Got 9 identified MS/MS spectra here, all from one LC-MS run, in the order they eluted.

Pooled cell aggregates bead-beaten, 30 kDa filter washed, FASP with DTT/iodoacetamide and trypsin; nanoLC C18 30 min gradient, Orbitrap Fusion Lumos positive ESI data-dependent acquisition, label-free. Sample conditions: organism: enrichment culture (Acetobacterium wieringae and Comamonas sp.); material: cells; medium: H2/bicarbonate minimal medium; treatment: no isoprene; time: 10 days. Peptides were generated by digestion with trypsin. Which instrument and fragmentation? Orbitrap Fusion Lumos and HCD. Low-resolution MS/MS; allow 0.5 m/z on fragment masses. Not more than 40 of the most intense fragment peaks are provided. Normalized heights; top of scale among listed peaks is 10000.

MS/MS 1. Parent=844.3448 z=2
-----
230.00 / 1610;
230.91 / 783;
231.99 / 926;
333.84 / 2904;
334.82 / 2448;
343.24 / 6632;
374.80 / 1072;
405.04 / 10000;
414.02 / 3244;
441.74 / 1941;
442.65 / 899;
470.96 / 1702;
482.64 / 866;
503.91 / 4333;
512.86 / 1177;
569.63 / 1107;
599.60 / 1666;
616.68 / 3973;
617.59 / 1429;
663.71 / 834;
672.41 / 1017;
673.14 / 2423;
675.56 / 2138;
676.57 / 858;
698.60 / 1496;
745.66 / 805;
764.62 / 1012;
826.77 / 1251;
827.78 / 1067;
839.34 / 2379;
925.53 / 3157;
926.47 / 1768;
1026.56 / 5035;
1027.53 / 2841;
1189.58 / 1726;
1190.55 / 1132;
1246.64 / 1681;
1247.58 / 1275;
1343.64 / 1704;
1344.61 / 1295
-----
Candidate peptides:
- DDNPGYTSYGEDAQR, probability 0.99
Explained intensity: 30% | Stretches of unproven order: D1-N3, S8-Y9, G10-R15
Peak identities:
m/z 672.41: y12++
m/z 675.56: y6
m/z 676.57: y6 M+1
m/z 925.53: y8
m/z 926.47: y8 M+1
m/z 1026.56: y9
m/z 1027.53: y9 M+1
m/z 1189.58: y10
m/z 1190.55: y10 M+1
m/z 1246.64: y11
m/z 1247.58: y11 M+1
m/z 1343.64: y12
m/z 1344.61: y12 M+1

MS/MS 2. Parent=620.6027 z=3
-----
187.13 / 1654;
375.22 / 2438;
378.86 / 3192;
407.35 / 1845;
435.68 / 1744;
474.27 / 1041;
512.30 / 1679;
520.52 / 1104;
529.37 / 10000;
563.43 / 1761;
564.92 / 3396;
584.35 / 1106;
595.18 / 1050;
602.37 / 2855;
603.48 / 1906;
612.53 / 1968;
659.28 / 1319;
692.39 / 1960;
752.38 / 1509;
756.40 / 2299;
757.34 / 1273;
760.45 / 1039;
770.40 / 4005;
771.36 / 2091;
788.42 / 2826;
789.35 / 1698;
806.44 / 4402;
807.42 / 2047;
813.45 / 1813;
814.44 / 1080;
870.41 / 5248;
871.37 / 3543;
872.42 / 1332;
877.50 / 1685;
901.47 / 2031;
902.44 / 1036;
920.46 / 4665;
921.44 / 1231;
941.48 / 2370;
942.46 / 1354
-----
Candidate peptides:
- ETNKEGEMAGGPM(ox)YAMK, probability 0.85
- ETNKEGEMAGGPMYAM(ox)K, probability 0.15
Positional isomers that this scan does not fully resolve.
Explained intensity: 54% | Stretches of unproven order: E1-E5, G6-E7, P12-M13, Y14-K17
Peak identities under the best match:
m/z 378.86: y6++
m/z 407.35: y7++
m/z 435.68: y8++
m/z 512.30: y4
m/z 584.35: b5-H2O
m/z 602.37: b5
m/z 659.28: y5 or b6
m/z 756.40: y6
m/z 757.34: y6 M+1
m/z 760.45: a7
m/z 770.40: b7-H2O
m/z 788.42: b7
m/z 789.35: b7 M+1
m/z 806.44: y15-H2O++
m/z 813.45: y7
m/z 814.44: y7 M+1
m/z 870.41: y8
m/z 871.37: y8 M+1
m/z 901.47: b8-H2O
m/z 902.44: b8-H2O M+1
m/z 941.48: y9
m/z 942.46: y9 M+1

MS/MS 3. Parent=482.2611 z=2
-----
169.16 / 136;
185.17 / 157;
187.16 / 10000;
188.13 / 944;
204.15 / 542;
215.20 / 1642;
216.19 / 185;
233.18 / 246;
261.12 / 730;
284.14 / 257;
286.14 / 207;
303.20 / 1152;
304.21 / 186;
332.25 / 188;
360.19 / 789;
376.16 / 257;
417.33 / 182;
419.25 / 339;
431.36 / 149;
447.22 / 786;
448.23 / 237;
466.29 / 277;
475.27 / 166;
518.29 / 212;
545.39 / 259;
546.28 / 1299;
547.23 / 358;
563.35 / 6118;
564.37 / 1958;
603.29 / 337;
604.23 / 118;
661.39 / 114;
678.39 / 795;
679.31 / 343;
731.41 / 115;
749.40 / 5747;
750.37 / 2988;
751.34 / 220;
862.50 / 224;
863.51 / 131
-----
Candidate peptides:
- TIADPYVGK, probability 0.99
Explained intensity: 83% | Stretches of unproven order: G8-K9
Peak identities:
m/z 187.16: a2
m/z 204.15: y2
m/z 215.20: b2
m/z 303.20: y3
m/z 466.29: y4
m/z 545.39: y5-H2O
m/z 546.28: y5-NH3
m/z 547.23: y5-NH3 M+1
m/z 563.35: y5
m/z 564.37: y5 M+1
m/z 678.39: y6
m/z 679.31: y6 M+1
m/z 731.41: y7-H2O
m/z 749.40: y7
m/z 750.37: y7 M+1
m/z 862.50: y8
m/z 863.51: y8 M+1

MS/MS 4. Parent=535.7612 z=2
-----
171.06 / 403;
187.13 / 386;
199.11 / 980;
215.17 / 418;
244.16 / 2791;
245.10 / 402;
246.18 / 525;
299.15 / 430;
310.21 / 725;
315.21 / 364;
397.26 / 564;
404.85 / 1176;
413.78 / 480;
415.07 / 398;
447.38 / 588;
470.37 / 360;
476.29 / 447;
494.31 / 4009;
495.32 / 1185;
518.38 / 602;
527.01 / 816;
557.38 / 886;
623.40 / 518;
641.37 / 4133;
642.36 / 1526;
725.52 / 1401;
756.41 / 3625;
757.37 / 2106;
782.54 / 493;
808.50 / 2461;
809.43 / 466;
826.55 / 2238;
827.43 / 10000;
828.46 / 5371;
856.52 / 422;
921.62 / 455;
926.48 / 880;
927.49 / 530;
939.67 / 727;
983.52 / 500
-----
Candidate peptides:
- SGVADFPSYK, probability 0.99
Explained intensity: 71% | Stretches of unproven order: Y9-K10
Peak identities:
m/z 244.16: b3
m/z 310.21: y2
m/z 315.21: b4
m/z 397.26: y3
m/z 476.29: y4-H2O
m/z 494.31: y4
m/z 495.32: y4 M+1
m/z 527.01: p-H2O++
m/z 623.40: y5-H2O
m/z 641.37: y5
m/z 642.36: y5 M+1
m/z 756.41: y6
m/z 757.37: y6 M+1
m/z 827.43: y7
m/z 828.46: y7 M+1
m/z 926.48: y8
m/z 927.49: y8 M+1
m/z 983.52: y9

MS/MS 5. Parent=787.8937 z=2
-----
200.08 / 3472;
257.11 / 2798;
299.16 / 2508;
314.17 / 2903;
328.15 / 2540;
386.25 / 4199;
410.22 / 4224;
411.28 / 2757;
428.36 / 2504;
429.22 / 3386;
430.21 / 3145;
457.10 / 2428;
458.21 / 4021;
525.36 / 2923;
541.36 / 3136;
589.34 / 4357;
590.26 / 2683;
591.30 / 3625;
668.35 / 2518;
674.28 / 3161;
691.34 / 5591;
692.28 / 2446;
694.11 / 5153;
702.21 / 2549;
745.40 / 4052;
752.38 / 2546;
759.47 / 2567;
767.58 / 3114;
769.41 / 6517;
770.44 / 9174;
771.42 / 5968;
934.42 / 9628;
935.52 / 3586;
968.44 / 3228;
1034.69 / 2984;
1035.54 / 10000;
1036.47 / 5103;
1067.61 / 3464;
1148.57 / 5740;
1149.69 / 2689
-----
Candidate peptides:
- VAQQLTGWTNEEAK, probability 0.90
Explained intensity: 34% | Stretches of unproven order: V1-Q3, G7-W8, T9-K14
Peak identities:
m/z 200.08: y2-H2O
m/z 299.16: b3
m/z 410.22: b4-NH3
m/z 691.34: y6
m/z 692.28: y6 M+1
m/z 934.42: y8
m/z 935.52: y8 M+1
m/z 1035.54: y9
m/z 1036.47: y9 M+1
m/z 1148.57: y10
m/z 1149.69: y10 M+1

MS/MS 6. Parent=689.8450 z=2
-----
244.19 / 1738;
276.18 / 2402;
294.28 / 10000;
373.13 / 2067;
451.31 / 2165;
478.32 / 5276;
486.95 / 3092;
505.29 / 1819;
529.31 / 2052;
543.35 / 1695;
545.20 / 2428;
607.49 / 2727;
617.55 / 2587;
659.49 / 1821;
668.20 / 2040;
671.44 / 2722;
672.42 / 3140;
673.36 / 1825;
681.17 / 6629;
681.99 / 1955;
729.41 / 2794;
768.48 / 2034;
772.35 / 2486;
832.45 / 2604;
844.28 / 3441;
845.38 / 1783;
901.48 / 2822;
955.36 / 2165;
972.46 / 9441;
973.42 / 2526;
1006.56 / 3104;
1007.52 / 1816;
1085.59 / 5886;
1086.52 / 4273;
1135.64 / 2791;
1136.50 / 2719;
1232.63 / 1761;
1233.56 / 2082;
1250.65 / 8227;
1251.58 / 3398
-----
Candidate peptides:
- KDEGDQVEAIFK, probability 0.99
Explained intensity: 74% | Stretches of unproven order: G4-D5
Peak identities:
m/z 244.19: b2
m/z 276.18: y2-H2O
m/z 294.28: y2
m/z 373.13: b3
m/z 451.31: b8++
m/z 478.32: y4
m/z 486.95: b9++
m/z 543.35: b10++
m/z 545.20: b5
m/z 607.49: y5
m/z 673.36: b6
m/z 681.17: p-H2O++
m/z 772.35: b7
m/z 901.48: b8
m/z 955.36: b9-NH3
m/z 972.46: b9
m/z 973.42: b9 M+1
m/z 1006.56: y9
m/z 1007.52: y9 M+1
m/z 1085.59: b10
m/z 1086.52: b10 M+1
m/z 1135.64: y10
m/z 1232.63: b11
m/z 1233.56: y11-NH3
m/z 1250.65: y11
m/z 1251.58: y11 M+1

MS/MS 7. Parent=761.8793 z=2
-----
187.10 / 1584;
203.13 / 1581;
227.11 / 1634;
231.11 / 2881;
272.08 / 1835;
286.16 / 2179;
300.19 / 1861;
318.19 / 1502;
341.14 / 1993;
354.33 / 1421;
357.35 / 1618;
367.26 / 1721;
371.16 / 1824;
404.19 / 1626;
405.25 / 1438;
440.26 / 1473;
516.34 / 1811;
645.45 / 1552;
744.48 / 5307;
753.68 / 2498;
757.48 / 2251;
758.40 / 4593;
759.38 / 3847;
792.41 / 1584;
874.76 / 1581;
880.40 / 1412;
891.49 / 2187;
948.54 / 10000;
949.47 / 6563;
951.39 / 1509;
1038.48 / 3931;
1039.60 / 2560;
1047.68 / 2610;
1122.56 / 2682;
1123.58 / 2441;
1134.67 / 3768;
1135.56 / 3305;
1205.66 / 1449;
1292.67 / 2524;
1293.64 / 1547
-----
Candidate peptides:
- TESASVGFVENINR, probability 0.99
Explained intensity: 51% | Stretches of unproven order: T1-E2, N11-R14
Peak identities:
m/z 203.13: a2
m/z 231.11: b2
m/z 300.19: b3-H2O
m/z 318.19: b3
m/z 371.16: b4-H2O
m/z 516.34: y4
m/z 645.45: y5
m/z 744.48: y6
m/z 891.49: y7
m/z 948.54: y8
m/z 949.47: y8 M+1
m/z 1047.68: y9
m/z 1134.67: y10
m/z 1135.56: y10 M+1
m/z 1205.66: y11
m/z 1292.67: y12
m/z 1293.64: y12 M+1

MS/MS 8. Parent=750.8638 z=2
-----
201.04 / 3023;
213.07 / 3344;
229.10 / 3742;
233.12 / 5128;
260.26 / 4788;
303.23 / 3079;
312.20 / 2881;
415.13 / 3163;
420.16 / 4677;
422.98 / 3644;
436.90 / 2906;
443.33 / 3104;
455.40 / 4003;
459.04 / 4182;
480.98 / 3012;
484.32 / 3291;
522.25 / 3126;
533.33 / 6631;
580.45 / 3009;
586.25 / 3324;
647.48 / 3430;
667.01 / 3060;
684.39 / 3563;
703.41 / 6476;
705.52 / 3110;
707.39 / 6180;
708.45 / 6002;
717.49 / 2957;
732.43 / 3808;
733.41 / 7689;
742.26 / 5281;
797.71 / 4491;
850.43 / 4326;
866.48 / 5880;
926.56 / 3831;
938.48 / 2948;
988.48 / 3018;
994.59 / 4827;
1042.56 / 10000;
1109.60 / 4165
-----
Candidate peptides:
- IDYDGAYSNLEIK, probability 0.99
Explained intensity: 23% | Stretches of unproven order: I1-D2, G5-A6, S8-E11, I12-K13
Peak identities:
m/z 201.04: a2
m/z 229.10: b2
m/z 260.26: y2
m/z 703.41: y6
m/z 742.26: p-H2O++
m/z 866.48: y7
m/z 994.59: y9
m/z 1109.60: y10

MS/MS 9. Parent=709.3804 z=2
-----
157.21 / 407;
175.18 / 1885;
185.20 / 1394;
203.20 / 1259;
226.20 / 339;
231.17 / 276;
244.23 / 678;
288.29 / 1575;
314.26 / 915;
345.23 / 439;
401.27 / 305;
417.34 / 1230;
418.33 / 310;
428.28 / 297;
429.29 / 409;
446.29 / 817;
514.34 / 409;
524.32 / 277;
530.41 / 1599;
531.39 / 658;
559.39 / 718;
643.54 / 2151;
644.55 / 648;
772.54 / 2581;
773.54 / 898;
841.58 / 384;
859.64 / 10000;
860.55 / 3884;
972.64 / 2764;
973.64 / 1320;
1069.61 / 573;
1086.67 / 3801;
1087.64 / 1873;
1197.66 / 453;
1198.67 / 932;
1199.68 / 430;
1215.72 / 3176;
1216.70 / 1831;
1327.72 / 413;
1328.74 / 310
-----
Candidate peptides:
- TTENLSELLEIR, probability 0.99
Explained intensity: 92% | Stretches of unproven order: I11-R12
Peak identities:
m/z 157.21: y1-H2O
m/z 175.18: y1 or a2
m/z 185.20: b2-H2O
m/z 203.20: b2
m/z 288.29: y2
m/z 314.26: b3-H2O
m/z 417.34: y3
m/z 428.28: b4-H2O
m/z 429.29: b4-NH3
m/z 446.29: b4
m/z 530.41: y4
m/z 559.39: b5
m/z 643.54: y5
m/z 644.55: y5 M+1
m/z 772.54: y6
m/z 773.54: y6 M+1
m/z 841.58: y7-H2O
m/z 859.64: y7
m/z 860.55: y7 M+1
m/z 972.64: y8
m/z 973.64: y8 M+1
m/z 1069.61: y9-NH3
m/z 1086.67: y9
m/z 1087.64: y9 M+1
m/z 1197.66: y10-H2O
m/z 1198.67: y10-NH3
m/z 1199.68: y10-NH3 M+1
m/z 1215.72: y10
m/z 1216.70: y10 M+1